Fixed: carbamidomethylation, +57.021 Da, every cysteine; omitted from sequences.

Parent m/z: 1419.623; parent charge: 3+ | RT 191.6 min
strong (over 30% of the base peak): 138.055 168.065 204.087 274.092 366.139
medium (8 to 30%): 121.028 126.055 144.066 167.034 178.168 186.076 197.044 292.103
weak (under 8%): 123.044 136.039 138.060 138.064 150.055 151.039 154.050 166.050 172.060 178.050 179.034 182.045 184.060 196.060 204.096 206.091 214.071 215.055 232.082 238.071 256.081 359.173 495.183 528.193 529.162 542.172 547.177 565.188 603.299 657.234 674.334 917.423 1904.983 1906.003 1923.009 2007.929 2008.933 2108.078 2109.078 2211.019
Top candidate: not identified

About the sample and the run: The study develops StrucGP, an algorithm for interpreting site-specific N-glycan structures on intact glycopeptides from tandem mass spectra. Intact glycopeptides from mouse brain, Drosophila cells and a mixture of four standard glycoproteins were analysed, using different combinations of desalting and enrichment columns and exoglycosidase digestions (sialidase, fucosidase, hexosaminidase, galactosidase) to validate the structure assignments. Sample details: organism: Mus musculus; material: brain; treatment: untreated; extract: C18 desalting, MAX then HILIC glycopeptide enrichment. Proteolysis: trypsin. Instrument: Orbitrap Fusion Lumos (fragmentation by HCD).